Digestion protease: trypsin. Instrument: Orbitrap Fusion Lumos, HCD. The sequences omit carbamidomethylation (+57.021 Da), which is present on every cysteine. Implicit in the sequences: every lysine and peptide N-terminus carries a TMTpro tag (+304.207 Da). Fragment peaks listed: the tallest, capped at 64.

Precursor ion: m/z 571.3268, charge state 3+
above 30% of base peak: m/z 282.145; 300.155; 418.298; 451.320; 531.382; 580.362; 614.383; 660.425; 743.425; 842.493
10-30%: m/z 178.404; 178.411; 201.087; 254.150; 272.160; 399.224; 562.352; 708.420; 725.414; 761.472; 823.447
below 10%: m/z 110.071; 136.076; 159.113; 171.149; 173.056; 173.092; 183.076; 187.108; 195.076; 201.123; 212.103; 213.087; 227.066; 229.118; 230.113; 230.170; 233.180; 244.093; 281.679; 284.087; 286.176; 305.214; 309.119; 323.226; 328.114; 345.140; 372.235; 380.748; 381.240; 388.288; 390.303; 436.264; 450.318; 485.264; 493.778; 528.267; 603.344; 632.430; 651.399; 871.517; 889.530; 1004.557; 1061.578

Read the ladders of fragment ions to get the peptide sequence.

The precursor appears at m/z 571.3268 with charge 3+; its neutral mass is 1710.959 Da.

y ions, from the C-terminus, starting at water plus a proton (19.018):
y1 451.320: +432.302 = K(+304.21)
y2 580.362: +129.042 = E
y3 651.399: +71.037 = A
y4 708.420: +57.021 = G
y5 823.447: +115.027 = D
Mass difference, last y ion to MH+: 888.52 = a gap that this step does not resolve

b ladder from the N-terminus, baseline proton = 1.007:
b1 418.298: +417.291 = L/I with the terminal +304.21
b2 531.382: +113.084 = L/I
b3 660.425: +129.043 = E
b4 761.472: +101.047 = T
b5 889.530: +128.058 = Q
b6 1004.557: +115.027 = D
b7 1061.578: +57.021 = G
What remains between the final b ion and the whole peptide (MH+, less water)? 632.38 = a gap that this step does not resolve

Calculated mass 1710.965 Da; matched peptide LLETQDGAEK. The ladders do not distinguish L from I.

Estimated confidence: confident, 99%
Peak labels:
244.093,internal DGA
281.679,y2-H2O++
305.214,tag ion
345.140,internal TQD
390.303,a1
418.298,b1
451.320,y1
531.382,b2
562.352,y2-H2O
580.362,y2
632.430,a3
651.399,y3
660.425,b3
708.420,y4
761.472,b4
823.447,y5
871.517,b5-H2O
889.530,b5
1004.557,b6
1061.578,b7